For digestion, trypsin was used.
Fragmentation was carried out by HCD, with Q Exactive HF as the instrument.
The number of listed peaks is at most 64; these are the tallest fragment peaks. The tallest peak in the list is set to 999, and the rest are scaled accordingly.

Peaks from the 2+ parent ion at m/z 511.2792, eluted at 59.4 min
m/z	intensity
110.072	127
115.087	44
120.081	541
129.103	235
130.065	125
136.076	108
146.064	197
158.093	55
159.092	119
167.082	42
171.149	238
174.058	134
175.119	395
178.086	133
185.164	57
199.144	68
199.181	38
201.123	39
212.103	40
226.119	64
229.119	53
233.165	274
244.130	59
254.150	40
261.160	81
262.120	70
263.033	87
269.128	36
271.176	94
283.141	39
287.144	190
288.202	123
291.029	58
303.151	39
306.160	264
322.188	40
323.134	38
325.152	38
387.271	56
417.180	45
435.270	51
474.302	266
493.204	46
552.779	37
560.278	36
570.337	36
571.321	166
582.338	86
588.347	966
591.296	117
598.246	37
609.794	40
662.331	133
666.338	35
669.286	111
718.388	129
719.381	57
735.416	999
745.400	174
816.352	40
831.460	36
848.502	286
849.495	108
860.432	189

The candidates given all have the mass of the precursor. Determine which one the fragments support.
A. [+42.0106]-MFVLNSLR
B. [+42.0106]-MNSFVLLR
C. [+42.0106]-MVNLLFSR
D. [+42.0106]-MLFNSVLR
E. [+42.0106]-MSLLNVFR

Choice D, [+42.0106]-MLFNSVLR.

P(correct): 99%
What each peak is:
m/z 735.416: y6
m/z 588.347: y5
m/z 120.081: imm. F
m/z 175.119: y1
m/z 848.502: y7
m/z 233.165: int LF-CO
m/z 474.302: y4
m/z 146.064: a1
m/z 287.144: b2
m/z 571.321: y5-NH3
m/z 174.058: b1
m/z 718.388: y6-NH3
m/z 288.202: y2
m/z 271.176: y2-NH3
m/z 261.160: int LF
m/z 262.120: int FN
m/z 387.271: y3
m/z 158.093: y1-NH3
m/z 269.128: b2-H2O
m/z 570.337: y5-H2O